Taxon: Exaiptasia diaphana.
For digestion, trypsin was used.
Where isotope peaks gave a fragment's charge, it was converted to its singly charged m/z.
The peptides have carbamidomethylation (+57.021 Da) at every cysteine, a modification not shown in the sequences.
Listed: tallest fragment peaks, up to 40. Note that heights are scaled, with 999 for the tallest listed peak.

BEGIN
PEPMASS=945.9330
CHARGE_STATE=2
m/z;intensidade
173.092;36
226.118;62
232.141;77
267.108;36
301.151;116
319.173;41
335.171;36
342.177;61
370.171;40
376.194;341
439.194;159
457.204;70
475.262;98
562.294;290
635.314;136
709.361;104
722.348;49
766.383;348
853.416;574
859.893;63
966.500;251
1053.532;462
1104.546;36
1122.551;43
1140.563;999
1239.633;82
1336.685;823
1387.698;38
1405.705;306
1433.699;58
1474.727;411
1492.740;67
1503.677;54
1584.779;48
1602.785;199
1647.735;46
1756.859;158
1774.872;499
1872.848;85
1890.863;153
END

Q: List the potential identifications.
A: ATAGSS(ph)PVSSLSGFSVGSGR - 98%

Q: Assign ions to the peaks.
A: y2 at 232.14, y3 at 319.17, y4 at 376.19, y5 at 475.26, y6 at 562.29, y7 at 709.36, y8 at 766.38, y9 at 853.42, y10 at 966.50, y11 at 1053.53, y12 at 1140.56, y13 at 1239.63, y14 at 1336.69, y15 at 1503.68, y17 at 1647.74, y18^2 at 859.89, b2 at 173.09, b4 at 301.15, y12-H2O at 1122.55, y15-H3PO4 at 1405.71, y16-H3PO4 at 1492.74, b3-H2O at 226.12, b5-H2O at 370.17, b6-H3PO4 at 457.20, b17-H3PO4 at 1474.73, parent at 1890.86

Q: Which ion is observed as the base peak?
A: The signal at m/z 1140.563 is annotated y12: the last 12 residues (SSLSGFSVGSGR), charge 1+.